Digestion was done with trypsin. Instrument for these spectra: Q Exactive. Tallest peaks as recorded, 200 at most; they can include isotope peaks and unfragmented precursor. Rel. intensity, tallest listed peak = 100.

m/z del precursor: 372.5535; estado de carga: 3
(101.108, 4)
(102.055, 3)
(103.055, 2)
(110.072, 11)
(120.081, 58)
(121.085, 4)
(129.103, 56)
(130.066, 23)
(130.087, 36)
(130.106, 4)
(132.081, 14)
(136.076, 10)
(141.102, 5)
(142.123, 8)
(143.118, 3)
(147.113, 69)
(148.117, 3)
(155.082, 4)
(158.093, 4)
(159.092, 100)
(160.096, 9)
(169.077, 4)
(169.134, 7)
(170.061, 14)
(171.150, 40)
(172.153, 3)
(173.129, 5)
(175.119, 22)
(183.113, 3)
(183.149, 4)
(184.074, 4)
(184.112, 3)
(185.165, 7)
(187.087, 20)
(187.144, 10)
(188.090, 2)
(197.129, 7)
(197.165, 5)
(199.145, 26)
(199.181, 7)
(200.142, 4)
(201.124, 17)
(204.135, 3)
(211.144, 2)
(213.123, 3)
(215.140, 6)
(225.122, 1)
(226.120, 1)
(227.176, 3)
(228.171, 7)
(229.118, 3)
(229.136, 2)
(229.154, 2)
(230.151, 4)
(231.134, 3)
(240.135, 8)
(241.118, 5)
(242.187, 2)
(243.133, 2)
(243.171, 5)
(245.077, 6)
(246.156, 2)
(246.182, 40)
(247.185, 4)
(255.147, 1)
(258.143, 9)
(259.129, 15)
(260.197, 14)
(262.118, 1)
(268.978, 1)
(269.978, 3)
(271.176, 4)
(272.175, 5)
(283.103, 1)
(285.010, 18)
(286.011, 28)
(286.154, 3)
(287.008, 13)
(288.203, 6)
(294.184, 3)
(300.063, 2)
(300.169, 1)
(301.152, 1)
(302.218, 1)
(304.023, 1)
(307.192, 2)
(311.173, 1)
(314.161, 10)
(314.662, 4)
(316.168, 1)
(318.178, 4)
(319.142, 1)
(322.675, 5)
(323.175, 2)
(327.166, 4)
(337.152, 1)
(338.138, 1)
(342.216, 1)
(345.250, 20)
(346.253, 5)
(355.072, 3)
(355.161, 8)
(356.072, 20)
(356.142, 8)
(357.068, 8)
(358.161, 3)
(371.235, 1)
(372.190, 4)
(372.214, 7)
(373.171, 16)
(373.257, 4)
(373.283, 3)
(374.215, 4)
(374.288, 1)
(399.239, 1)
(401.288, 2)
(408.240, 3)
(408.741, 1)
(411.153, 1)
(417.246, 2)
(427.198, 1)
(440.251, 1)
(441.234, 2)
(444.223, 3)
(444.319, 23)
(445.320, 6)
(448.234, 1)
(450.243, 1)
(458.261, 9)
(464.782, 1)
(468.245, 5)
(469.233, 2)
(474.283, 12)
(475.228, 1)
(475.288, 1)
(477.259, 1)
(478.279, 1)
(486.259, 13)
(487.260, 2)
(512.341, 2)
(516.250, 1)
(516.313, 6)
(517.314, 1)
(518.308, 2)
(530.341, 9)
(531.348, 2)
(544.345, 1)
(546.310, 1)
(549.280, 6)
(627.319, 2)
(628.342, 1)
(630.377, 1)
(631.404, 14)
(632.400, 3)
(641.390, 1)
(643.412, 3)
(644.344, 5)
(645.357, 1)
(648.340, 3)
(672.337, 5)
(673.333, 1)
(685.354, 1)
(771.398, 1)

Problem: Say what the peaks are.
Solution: a1+ (101.11); imm(E) (102.06); y1-H2O+ (129.10); y1-NH3+ (130.09); y1-H2O+ 13C (130.11); y1+ (147.11); y1+ 13C (148.12); imm(W) (159.09); imm(W) 13C (160.10); y3++ (173.13); b3++ (187.09); y2-H2O+ (228.17); y2-NH3+ (229.15); a2+ (230.15); b2-H2O+ (240.14); b2-NH3+ (241.12); y2+ (246.18); y2+ 13C (247.19); b2+ (258.14); y5-NH3++ (307.19); y3+ (345.25); y3+ 13C (346.25); b3-H2O+ (355.16); b3-NH3+ (356.14); int EDL (358.16); int LWV (399.24); y4+ (444.32); y4+ 13C (445.32); a4+ (458.26); b4-H2O+ (468.25); b4-NH3+ (469.23); b4+ (486.26); b4+ 13C (487.26); a5+ (644.34); b5+ (672.34); b6+ (771.40)

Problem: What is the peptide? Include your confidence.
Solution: KEDLWVVVK, confident, 99%